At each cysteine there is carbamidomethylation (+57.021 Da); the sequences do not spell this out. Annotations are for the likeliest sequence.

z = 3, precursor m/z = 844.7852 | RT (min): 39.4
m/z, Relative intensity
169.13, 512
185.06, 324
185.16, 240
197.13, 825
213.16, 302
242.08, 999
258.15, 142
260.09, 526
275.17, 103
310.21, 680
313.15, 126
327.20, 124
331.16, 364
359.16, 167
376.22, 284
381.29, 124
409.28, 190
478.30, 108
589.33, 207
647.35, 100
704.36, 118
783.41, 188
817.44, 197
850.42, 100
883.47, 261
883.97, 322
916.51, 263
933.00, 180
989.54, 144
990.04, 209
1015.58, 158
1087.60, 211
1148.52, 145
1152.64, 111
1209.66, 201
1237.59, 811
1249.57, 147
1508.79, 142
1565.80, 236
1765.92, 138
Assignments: b3-H2O at 242.08 | int(VP) at 197.13 | int(PVI) at 310.21 | b3 at 260.09 | int(VP-CO) at 169.13 | a4 at 331.16 | b2-H2O at 185.06 | y17++ M+1 at 883.97 | int(VI) at 213.16 | y3 at 376.22 | y8 at 916.51 | y17++ at 883.47 | int(VI-CO) at 185.16 | y15 at 1565.80 | y21++ at 1087.60 | y19++ M+1 at 990.04 | y5 at 589.33 | y7 at 817.44 | int(VPVI) at 409.28 | y15++ at 783.41 | y18++ at 933.00 | b4 at 359.16 | y9 at 1015.58 | y19++ at 989.54 | y14 at 1508.79 | y2-NH3 at 258.15 | y17 at 1765.92 | y6 at 704.36 | y10 at 1152.64 | y2 at 275.17
Proposed sequence: DSGVPVIVSIGGQNGHVVLDNVTQK
Reliability: 99%
Formula: C109H182N32O37 | Monoisotopic mass: 2531.3344 Da | Precursor mass error: -0.2 ppm | Explained intensity: 81% | Backbone bonds with an ion: 15 of 24 | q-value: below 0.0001 | Organism: Flavobacterium johnsoniae

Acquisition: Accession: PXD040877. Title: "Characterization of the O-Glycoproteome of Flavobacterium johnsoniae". Sample organism: Flavobacterium johnsoniae UW101. Conditions of this sample: strain: UW101; extract: SDS-PAGE gel bands, trypsin digest. Proteolytic enzyme: trypsin. Measured on Orbitrap Fusion Lumos.